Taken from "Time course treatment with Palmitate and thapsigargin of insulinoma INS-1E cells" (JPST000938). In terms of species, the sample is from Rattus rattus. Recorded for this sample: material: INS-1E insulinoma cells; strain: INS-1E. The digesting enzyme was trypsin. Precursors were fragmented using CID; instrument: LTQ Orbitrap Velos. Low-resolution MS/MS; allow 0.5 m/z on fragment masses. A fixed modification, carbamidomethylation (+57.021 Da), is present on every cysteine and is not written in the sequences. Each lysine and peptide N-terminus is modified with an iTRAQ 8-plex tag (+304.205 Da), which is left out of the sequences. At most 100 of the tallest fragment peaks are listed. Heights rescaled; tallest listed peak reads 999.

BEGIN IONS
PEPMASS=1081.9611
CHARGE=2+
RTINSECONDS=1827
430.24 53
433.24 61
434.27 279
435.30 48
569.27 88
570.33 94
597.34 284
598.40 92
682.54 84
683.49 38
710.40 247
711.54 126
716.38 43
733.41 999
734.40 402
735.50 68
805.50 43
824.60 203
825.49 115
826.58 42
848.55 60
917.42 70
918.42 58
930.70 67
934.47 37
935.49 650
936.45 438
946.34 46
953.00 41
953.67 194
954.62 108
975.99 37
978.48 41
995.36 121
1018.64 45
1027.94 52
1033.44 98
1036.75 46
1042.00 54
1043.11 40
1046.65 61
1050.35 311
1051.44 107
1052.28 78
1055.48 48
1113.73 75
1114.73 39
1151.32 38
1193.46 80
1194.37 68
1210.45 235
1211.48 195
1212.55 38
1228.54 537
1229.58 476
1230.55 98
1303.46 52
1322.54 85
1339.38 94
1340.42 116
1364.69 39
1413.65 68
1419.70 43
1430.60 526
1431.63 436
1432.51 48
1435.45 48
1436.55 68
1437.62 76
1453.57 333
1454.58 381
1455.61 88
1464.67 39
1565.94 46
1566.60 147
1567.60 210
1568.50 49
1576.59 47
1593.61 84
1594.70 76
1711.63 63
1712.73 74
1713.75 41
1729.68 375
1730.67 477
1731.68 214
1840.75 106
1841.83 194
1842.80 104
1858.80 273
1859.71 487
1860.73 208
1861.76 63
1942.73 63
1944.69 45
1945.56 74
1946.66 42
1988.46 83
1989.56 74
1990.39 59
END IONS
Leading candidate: EYINECDSDYHEER, near certain
Formula: C83[13C]7H131N24[15N]O35S
Mass error: -4.1 ppm
Observed mass: 2161.908 Da
Matched peaks:
ion	m/z
y_3	433.24
b_1	434.27
b_1 isotope	435.30
a_2	569.27
y_4	570.33
b_2	597.34
b_2 isotope	598.40
a_3	682.54
b_3	710.40
b_3 isotope	711.54
y_5-NH3	716.38
y_5	733.41
y_5 isotope	734.40
b_4	824.60
b_4 isotope	825.49
y_7-H2O	917.42
y_7	935.49
y_7 isotope	936.45
b_5	953.67
b_5 isotope	954.62
y_8-NH3	1033.44
y_8	1050.35
y_8 isotope	1051.44
y_9-NH3	1193.46
y_9-NH3 isotope	1194.37
y_9	1210.45
b_7	1228.54
b_7 isotope	1229.58
y_10-NH3	1322.54
y_10	1339.38
b_9-NH3	1413.65
b_9	1430.60
b_9 isotope	1431.63
y_11-H2O	1435.45
y_11-NH3	1436.55
y_11-NH3 isotope	1437.62
y_11	1453.57
y_12	1566.60
b_10-NH3	1576.59
b_10	1593.61
b_10 isotope	1594.70
y_13-H2O	1711.63
y_13	1729.68
b_11	1730.67
b_11 isotope	1731.68
b_12-H2O	1841.83
b_12	1859.71
b_12 isotope	1860.73